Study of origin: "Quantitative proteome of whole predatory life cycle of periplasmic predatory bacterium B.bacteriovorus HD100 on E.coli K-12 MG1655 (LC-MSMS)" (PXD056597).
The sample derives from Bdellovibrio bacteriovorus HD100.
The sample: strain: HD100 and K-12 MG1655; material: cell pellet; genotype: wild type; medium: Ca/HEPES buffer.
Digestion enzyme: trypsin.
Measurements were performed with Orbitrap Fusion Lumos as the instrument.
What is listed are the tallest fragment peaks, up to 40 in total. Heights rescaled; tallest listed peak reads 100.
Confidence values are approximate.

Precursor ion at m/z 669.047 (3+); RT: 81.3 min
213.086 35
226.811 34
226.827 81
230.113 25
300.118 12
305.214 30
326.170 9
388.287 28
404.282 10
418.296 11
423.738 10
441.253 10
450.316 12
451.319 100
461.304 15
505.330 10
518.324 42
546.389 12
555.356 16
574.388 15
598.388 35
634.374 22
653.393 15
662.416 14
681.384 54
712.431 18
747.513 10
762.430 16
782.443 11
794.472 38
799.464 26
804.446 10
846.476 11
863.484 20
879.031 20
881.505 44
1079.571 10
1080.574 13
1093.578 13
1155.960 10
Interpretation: (+304.21)-VNYLSPDLSNFK(+304.21)
Estimated confidence: 99%
Bonds covered: 10 of 11 | Source protein: Uncharacterized protein (Bd2680, Q6MJT8) | Position in protein: 1377-1388 | Organism: Bdellovibrio bacteriovorus | Neutral mass: 2004.119 Da | Residues the ladder does not order: P6-D7
Assignments:
- int(PD), 213.086
- int(SPD), 300.118
- intact tag, 305.214
- int(PDL), 326.170
- b1, 404.282
- y1, 451.319
- b2, 518.324
- y2, 598.388
- a3, 653.393
- b3, 681.384
- y3, 712.431
- y4-NH3, 782.443
- b4, 794.472
- y4, 799.464
- b5, 881.505
- b7, 1093.578